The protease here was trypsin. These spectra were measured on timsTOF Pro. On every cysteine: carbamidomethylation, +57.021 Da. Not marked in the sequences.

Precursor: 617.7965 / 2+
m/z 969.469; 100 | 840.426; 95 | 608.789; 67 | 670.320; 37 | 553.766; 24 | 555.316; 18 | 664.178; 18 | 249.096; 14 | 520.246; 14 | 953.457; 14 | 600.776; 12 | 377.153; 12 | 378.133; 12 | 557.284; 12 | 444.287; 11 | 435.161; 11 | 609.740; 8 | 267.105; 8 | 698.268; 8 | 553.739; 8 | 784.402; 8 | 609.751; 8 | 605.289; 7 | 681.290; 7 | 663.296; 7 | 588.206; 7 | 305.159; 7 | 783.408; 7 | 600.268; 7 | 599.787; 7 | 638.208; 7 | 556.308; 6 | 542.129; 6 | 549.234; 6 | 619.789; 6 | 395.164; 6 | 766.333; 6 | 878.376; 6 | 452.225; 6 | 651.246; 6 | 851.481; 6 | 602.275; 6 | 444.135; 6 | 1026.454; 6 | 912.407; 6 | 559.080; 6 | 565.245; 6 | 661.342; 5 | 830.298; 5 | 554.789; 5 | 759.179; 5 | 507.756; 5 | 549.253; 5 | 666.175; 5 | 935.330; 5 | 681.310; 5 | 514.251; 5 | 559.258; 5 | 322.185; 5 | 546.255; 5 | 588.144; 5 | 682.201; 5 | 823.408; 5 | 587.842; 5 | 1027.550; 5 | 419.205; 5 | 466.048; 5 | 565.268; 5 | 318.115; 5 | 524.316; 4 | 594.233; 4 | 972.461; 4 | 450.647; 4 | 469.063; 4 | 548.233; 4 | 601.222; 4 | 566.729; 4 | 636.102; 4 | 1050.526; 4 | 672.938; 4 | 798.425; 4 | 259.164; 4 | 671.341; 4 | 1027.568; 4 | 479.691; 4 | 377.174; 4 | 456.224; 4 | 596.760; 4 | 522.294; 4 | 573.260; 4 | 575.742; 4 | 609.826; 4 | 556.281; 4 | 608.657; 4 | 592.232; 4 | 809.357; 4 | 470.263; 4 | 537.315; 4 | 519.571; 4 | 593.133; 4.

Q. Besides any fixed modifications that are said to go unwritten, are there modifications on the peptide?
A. No modifications to list.

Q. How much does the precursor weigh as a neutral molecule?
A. In daltons, 1233.578, from (m/z − 1.00728) × 2.

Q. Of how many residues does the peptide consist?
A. 10 residues in total.

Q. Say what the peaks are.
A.
322.185	y(2)
556.281	y(4)
670.320	y(5)
783.408	y(6)
840.426	y(7)
969.469	y(8)
553.766	y(9)^2
395.164	b(3)
565.268	b(5)
766.333	b(7)
305.159	y(2)-17
452.225	y(3)-17
823.408	y(7)-17
249.096	b(2)-17
377.153	b(3)-18
378.133	b(3)-17
435.161	b(4)-17
548.233	b(5)-17
608.789	precursor-18^2
267.105	HE internal

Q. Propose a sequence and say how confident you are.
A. QHEGINSFFR (99%)

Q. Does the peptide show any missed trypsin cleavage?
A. No, none.

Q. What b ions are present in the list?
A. b3, b5 and b7.

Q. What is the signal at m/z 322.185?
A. The peak at m/z 322.185 is assigned to y(2), which represents the last 2 residues (FR), charge 1+.

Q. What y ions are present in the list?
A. y2, y4, y5, y6, y7, y8 and y9.